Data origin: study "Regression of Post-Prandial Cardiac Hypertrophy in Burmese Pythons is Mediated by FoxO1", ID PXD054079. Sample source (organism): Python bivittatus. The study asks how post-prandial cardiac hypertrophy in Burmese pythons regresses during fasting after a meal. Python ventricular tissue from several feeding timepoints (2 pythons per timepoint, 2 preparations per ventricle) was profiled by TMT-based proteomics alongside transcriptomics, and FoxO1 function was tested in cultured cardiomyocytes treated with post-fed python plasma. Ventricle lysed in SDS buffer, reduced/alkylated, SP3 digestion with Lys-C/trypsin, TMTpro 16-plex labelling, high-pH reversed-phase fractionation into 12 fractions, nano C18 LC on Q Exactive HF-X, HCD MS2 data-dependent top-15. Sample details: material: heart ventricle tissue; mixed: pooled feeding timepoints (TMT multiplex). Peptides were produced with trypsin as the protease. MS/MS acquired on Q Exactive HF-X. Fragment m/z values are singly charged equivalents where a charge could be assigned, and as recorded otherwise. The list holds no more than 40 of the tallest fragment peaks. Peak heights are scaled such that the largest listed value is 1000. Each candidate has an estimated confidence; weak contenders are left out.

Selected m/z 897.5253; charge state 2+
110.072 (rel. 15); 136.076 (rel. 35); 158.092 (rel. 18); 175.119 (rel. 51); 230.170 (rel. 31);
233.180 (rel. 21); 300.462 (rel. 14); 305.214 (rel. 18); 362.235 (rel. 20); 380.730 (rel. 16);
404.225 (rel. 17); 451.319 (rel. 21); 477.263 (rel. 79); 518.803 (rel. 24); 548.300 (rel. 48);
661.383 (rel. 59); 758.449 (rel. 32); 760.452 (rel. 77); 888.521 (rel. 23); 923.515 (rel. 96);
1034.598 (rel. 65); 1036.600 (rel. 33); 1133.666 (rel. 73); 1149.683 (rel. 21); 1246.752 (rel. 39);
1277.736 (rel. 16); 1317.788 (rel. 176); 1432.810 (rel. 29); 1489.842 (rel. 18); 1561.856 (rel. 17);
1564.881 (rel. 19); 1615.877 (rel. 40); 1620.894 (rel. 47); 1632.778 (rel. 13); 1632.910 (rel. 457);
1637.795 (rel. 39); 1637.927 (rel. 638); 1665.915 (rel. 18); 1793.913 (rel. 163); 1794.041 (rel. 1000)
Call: [TMTpro]-GDAIVYILQLATGR
Probability correct: 99%
Modified residues: a TMTpro tag on the N-terminus | Molecular formula: C75[13C]7H137N19[15N]2O23 | Monoisotopic mass: 1793.0372 Da | Mass error: -0.6 ppm | Matched intensity: 56% | Backbone bonds with an ion: 11 of 13
Peaks accounted for:
110.072 (rel. 15) (?); 136.076 (rel. 35) (imm. Y); 158.092 (rel. 18) (y1-NH3); 175.119 (rel. 51) (y1); 230.170 (rel. 31) (?);
233.180 (rel. 21) (?); 300.462 (rel. 14) (?); 305.214 (rel. 18) (tag ion); 362.235 (rel. 20) (b1); 380.730 (rel. 16) (?);
404.225 (rel. 17) (y4); 451.319 (rel. 21) (?); 477.263 (rel. 79) (b2); 518.803 (rel. 24) (?); 548.300 (rel. 48) (b3);
661.383 (rel. 59) (b4); 758.449 (rel. 32) (y7); 760.452 (rel. 77) (b5); 888.521 (rel. 23) (precursor-H2O 2+); 923.515 (rel. 96) (b6);
1034.598 (rel. 65) (y9); 1036.600 (rel. 33) (b7); 1133.666 (rel. 73) (y10); 1149.683 (rel. 21) (b8); 1246.752 (rel. 39) (y11);
1277.736 (rel. 16) (b9); 1317.788 (rel. 176) (y12); 1432.810 (rel. 29) (y13); 1489.842 (rel. 18) (?); 1561.856 (rel. 17) (?);
1564.881 (rel. 19) (?); 1615.877 (rel. 40) (?); 1620.894 (rel. 47) (?); 1632.778 (rel. 13) (?); 1632.910 (rel. 457) (?);
1637.795 (rel. 39) (?); 1637.927 (rel. 638) (?); 1665.915 (rel. 18) (?); 1793.913 (rel. 163) (?); 1794.041 (rel. 1000) (precursor)